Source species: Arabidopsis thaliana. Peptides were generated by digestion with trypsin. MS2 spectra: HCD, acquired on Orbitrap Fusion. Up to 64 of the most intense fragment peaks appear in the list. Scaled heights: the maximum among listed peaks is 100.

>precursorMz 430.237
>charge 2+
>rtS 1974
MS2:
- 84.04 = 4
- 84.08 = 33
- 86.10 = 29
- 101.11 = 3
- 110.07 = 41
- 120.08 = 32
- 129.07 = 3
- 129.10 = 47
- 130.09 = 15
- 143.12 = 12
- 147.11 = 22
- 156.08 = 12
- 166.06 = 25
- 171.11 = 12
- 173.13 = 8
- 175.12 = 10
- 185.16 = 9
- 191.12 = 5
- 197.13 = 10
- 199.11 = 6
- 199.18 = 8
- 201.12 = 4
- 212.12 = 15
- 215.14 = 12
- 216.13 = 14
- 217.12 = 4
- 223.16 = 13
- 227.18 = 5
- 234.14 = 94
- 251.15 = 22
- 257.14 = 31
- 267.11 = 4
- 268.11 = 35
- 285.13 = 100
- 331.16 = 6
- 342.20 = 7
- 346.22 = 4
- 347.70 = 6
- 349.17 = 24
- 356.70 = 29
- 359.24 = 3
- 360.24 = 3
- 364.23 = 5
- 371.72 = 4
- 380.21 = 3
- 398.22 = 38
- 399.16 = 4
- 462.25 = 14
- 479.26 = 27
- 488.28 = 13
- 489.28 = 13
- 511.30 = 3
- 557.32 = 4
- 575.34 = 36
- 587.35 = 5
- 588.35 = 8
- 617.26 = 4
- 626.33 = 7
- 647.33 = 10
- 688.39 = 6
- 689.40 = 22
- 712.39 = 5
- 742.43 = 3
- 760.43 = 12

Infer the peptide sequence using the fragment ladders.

Neutral precursor mass: 858.459 Da, from m/z 430.237 at charge 2+.

Reading the y ions from the C-terminus, with water plus a proton (19.018) as the start:
y1 147.11: +128.09 = K
y2 234.14: +87.03 = S
y3 349.17: +115.03 = D
y4 462.25: +113.08 = L/I
y5 575.34: +113.09 = L/I
y6 712.39: +137.05 = H
From the last y ion up to MH+: 147.08 = F

b ions: N-terminus first, starting mass one proton (1.007):
b2 285.13: +284.12 = a gap that fits F + H (order open)
b3 398.22: +113.09 = L/I
b4 511.30: +113.08 = L/I
b5 626.33: +115.03 = D
Subtract the last b ion from the whole peptide (MH+, less water): 215.13 = a gap that fits K + S (order open)

The peptide matched here is FHLIDSK; its mass is calculated as 858.460 Da. The masses do not tell L from I, so that choice is not read from the ladders.

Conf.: 99%
Explained peaks:
| m/z | ion |
|---|---|
| 84.08 | K-NH3 immonium |
| 86.10 | L/I immonium |
| 101.11 | K immonium |
| 110.07 | H immonium |
| 120.08 | F immonium |
| 129.10 | y1-H2O |
| 130.09 | y1-NH3 |
| 147.11 | y1 |
| 199.18 | int LI-CO |
| 216.13 | y2-H2O |
| 217.12 | y2-NH3 |
| 223.16 | int HL-CO |
| 227.18 | int LI |
| 234.14 | y2 |
| 251.15 | int HL |
| 257.14 | a2 |
| 285.13 | b2 |
| 331.16 | y3-H2O |
| 342.20 | int LID |
| 347.70 | y6-H2O++ |
| 349.17 | y3 |
| 356.70 | y6++ |
| 364.23 | int HLI |
| 380.21 | b3-H2O |
| 398.22 | b3 |
| 462.25 | y4 |
| 479.26 | int HLID |
| 511.30 | b4 |
| 557.32 | y5-H2O |
| 575.34 | y5 |
| 626.33 | b5 |
| 712.39 | y6 |